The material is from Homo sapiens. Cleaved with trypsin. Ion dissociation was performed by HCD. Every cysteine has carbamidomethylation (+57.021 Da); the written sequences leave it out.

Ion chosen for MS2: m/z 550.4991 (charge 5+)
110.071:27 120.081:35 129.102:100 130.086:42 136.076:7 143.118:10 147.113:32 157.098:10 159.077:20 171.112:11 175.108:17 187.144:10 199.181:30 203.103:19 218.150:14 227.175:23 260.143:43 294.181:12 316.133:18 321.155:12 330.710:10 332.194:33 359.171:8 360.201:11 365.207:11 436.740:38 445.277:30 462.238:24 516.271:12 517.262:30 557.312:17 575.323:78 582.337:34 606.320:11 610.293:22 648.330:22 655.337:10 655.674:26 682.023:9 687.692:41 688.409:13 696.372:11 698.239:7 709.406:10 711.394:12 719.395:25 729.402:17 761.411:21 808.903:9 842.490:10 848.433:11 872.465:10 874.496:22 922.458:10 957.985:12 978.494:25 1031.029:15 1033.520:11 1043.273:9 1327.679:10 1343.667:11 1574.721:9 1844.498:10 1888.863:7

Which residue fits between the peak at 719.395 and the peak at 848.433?
Delta = 129.038; match: glutamine (Q) with deamidation (residue mass 129.043).

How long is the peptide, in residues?
25 residues long.

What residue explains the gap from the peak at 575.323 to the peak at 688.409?
gap=113.086; residue=leucine or isoleucine (L/I); residue mass=113.084

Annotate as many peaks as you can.
y1-H2O (129.10) | b5 (575.32) | internal MK (260.14) | y1-NH3 (130.09) | y19^3 (687.69) | F immonium (120.08) | y6 (582.34) | y4 (332.19) | y1 (147.11) | internal II-CO (199.18) | y10^2 (517.26) | y5 (445.28) | H immonium (110.07) | y7 (719.40) | b4 (462.24) | internal II (227.18) | y12^2 (610.29) | b2 (203.10) | b3-H2O (316.13) | a2 (175.11) | internal PFNRLT (729.40) | b5-H2O (557.31) | y19^2 (1031.03) | y2 (218.15) | b6 (688.41) | y15^3 (516.27) | y7^2 (360.20) | y17^3 (606.32) | y8 (848.43) | internal IG (171.11) | y10 (1033.52) | internal IG-CO (143.12) | y18^3 (655.34) | internal PFN (359.17)

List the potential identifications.
- TTMKIIPFNRLTIGEGQQ(+0.98)HHLGGAK: 90%
- TTMKIIPFNRLTIGEGQ(+0.98)QHHLGGAK: 10%

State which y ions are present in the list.
y1, y2, y4, y5, y6, y7, y8, y10, y12, y15, y17, y18 and y19.

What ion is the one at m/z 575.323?
For m/z 575.323, the assignment is b5: the first 5 residues (TTMKI), charge 1+.

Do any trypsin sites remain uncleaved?
2 (after K4 and R10).

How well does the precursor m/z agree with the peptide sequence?
By calculation the m/z is 550.4981, which means an error of +1.8 ppm.